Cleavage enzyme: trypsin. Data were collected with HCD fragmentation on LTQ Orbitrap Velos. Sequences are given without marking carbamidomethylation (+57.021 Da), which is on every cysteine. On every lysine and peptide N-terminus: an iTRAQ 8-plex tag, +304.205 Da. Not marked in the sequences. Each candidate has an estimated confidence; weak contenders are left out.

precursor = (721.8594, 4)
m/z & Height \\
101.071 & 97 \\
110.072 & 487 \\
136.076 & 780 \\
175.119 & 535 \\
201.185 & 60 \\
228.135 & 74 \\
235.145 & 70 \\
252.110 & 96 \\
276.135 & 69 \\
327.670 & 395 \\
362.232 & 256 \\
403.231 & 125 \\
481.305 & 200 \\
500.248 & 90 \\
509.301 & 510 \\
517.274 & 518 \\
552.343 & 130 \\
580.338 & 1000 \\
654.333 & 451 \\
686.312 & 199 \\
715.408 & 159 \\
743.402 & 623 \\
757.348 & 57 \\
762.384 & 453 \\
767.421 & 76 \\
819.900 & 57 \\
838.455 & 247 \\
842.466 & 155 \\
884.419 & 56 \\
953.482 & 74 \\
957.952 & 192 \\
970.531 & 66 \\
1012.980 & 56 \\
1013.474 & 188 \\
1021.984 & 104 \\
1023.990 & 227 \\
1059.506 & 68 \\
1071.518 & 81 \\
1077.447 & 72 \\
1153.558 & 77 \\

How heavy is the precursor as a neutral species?
It comes to 2883.408 Da, via (m/z − 1.00728) × 4.

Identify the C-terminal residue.
Arginine, symbol R.

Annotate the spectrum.
y1 +R = 175.119; y3 +LD = 403.231; y4 +N = 517.274; y5 +H = 654.333; y5^2 = 327.670; y6 +L = 767.421; y7 +A = 838.455; y8 +D = 953.482; y10 +AE = 1153.558; y13^2 +VRD = 762.384; y14^2 +D = 819.900; y15^2 +E = 884.419; y16^2 +F = 957.952; y17^2 +Q = 1021.984; y18^2 +V = 1071.518; b1 +G = 362.232; b2 +F = 509.301; b3 +A = 580.338; b4 +Y = 743.402; b5 +V = 842.466; b6 +Q = 970.531; b15^2 = 1023.990; b16^2 +A = 1059.506; y4-NH3 = 500.248; y17-H2O^2 = 1012.980; y17-NH3^2 = 1013.474; a2 = 481.305; a3 = 552.343; a4 = 715.408; int. VQ = 228.135; int. HN = 252.110; int. QF = 276.135; imm. Q = 101.071; imm. H = 110.072; imm. Y = 136.076

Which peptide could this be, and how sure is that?
GFAYVQFEDVRDAEDALHNLDR
Estimated confidence: high
Alternative assignments: n/a

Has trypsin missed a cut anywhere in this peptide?
The missed-cleavage count is 1, with no cut after R11.

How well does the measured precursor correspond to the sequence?
The computed m/z is 721.8596; the error is therefore -0.3 ppm.